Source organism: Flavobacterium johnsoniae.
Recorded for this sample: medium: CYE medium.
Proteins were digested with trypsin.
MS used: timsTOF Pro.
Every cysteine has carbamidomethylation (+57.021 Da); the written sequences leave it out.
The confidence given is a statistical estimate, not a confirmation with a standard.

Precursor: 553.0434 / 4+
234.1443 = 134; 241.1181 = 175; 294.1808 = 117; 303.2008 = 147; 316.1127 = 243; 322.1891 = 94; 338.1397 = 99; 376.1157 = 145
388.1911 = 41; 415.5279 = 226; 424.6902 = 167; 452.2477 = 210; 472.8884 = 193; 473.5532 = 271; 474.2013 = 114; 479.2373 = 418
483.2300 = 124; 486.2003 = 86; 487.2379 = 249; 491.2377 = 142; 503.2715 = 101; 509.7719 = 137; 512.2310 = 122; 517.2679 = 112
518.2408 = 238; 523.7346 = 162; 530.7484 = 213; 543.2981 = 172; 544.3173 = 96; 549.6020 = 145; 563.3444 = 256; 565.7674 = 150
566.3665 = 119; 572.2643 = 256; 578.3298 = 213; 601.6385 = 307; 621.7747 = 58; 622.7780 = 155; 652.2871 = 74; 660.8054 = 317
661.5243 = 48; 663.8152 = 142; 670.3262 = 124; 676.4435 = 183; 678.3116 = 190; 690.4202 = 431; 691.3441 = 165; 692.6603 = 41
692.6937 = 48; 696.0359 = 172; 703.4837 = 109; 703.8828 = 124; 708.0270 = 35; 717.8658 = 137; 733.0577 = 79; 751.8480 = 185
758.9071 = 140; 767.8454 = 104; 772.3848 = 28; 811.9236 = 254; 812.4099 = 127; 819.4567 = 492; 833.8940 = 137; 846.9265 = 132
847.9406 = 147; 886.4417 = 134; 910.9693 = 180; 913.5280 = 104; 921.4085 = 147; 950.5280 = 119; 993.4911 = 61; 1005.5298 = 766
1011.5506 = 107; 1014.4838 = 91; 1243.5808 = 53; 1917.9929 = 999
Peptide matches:
- KYPQASESYRDHALFLVGK (fairly confident, 90%)
Formula: C101H153N27O29
Precursor mass error: +5.3 ppm
Source protein: Peptidoglycan hydrolase (SAMN05444388_11381, A0A1M5UBY8)
Location: 149-167
Species: Flavobacterium johnsoniae
Fragment assignments: y3 303.2008; y5 563.3444; y6 676.4435; y10^2 578.3298; y15^2 846.9265; y16^2 910.9693; y17 1917.9929; b4 517.2679; b14^3 549.6020; y13-H2O^2 758.9071